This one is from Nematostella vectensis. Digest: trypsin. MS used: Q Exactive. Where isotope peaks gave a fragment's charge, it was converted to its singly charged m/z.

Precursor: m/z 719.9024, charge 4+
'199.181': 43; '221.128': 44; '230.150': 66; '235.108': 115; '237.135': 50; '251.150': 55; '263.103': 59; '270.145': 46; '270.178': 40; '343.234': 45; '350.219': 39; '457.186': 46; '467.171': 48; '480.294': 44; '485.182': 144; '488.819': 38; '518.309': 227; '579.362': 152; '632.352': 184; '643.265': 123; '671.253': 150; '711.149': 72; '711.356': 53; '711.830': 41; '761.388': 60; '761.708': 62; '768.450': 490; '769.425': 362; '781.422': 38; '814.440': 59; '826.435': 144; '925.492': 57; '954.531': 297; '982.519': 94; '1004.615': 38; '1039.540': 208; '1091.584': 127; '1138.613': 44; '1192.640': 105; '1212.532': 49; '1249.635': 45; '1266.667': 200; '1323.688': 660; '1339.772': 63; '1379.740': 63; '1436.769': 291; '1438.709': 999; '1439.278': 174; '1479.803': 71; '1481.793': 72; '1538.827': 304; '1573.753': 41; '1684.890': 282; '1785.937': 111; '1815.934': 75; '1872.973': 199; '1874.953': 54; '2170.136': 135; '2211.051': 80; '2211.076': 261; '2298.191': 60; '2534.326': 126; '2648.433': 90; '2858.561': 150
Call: TKLHVKPSISTFTLGQVNVH[Carbamidomethyl]NPFVR (more likely than not, 75%)
Observed mass: 2875.580 Da
Peak identities:
'199.181': 43 (?); '221.128': 44 (?); '230.150': 66 (b2); '235.108': 115 (?); '237.135': 50 (HV internal); '251.150': 55 (LH internal); '263.103': 59 (?); '270.145': 46 (?); '270.178': 40 (?); '343.234': 45 (b3); '350.219': 39 (LHV internal); '457.186': 46 (?); '467.171': 48 (?); '480.294': 44 (b4); '485.182': 144 (?); '488.819': 38 (?); '518.309': 227 (y4); '579.362': 152 (b5); '632.352': 184 (y5); '643.265': 123 (?); '671.253': 150 (?); '711.149': 72 (?); '711.356': 53 (?); '711.830': 41 (?); '761.388': 60 (?); '761.708': 62 (?); '768.450': 490 (b14-18(2+)); '769.425': 362 (?); '781.422': 38 (?); '814.440': 59 (?); '826.435': 144 (y6); '925.492': 57 (y7); '954.531': 297 (?); '982.519': 94 (?); '1004.615': 38 (b9); '1039.540': 208 (y8); '1091.584': 127 (?); '1138.613': 44 (y9); '1192.640': 105 (?); '1212.532': 49 (?); '1249.635': 45 (y10-17); '1266.667': 200 (y10); '1323.688': 660 (y11); '1339.772': 63 (b12); '1379.740': 63 (?); '1436.769': 291 (y12); '1438.709': 999 (?); '1439.278': 174 (?); '1479.803': 71 (?); '1481.793': 72 (?); '1538.827': 304 (?); '1573.753': 41 (?); '1684.890': 282 (y14); '1785.937': 111 (y15); '1815.934': 75 (?); '1872.973': 199 (y16); '1874.953': 54 (?); '2170.136': 135 (y19); '2211.051': 80 (?); '2211.076': 261 (?); '2298.191': 60 (?); '2534.326': 126 (?); '2648.433': 90 (?); '2858.561': 150 (?)